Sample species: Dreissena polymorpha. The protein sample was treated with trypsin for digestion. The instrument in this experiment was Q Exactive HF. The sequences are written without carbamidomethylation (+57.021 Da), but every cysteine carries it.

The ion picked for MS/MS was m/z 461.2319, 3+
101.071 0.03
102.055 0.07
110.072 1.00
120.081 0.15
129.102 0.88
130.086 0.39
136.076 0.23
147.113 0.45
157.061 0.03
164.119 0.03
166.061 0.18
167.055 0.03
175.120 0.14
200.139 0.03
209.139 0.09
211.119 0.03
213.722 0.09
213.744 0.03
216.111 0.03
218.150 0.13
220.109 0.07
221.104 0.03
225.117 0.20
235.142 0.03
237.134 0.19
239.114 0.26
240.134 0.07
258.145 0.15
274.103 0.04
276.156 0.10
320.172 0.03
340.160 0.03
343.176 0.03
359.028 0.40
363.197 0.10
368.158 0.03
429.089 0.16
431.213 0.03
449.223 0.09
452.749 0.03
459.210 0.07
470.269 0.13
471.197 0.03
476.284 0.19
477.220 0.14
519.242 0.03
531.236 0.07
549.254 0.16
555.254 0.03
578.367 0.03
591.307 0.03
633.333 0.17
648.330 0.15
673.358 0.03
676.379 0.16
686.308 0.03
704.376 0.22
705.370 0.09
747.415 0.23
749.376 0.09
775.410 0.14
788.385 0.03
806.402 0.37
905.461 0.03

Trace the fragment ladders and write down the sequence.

The precursor at m/z 461.2319 with charge 3+ has a neutral mass of 1380.674 Da.

We read the y series from the C-terminus, starting from water plus a proton (19.018):
y1 175.120: +156.102 = R
y3 363.197: +188.077 = a mass that would fit G + M, or S + T
y4 476.284: +113.087 = L/I
y5 591.307: +115.023 = D
y6 648.330: +57.023 = G
y7 749.376: +101.046 = T
y8 806.402: +57.026 = G
y9 905.461: +99.059 = V
Interval from the last y ion to the full peptide (MH+): 476.22 = residues not identified by this step

With a proton (1.007) as the starting point, the b ladder from the N-terminus reads:
b2 239.114: +238.107 = a mass that would fit H + T
b3 340.160: +101.046 = T
b4 477.220: +137.060 = H

These singly charged ions give only part of the sequence: [238.107]THVGTGDL[188.077]R. L is written for L/I.

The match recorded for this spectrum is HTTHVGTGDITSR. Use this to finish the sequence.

HT accounts for the 238.107 gap (calc. 238.107).
TS accounts for the 188.077 gap (calc. 188.080).
Calculated mass 1380.675 Da; observed 1380.674 Da.

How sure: 0.99
Ions assigned: imm H at 110.072 | y1 at 175.120 | a2 at 211.119 | b2-H2O at 221.104 | b2 at 239.114 | internal VGT-H2O at 240.134 | internal VGT at 258.145 | internal TGD at 274.103 | b3 at 340.160 | y3 at 363.197 | a4 at 449.223 | b4-H2O at 459.210 | y4 at 476.284 | b4 at 477.220 | y5 at 591.307 | y6 at 648.330 | y7 at 749.376 | y8-H2O at 788.385 | y8 at 806.402 | y9 at 905.461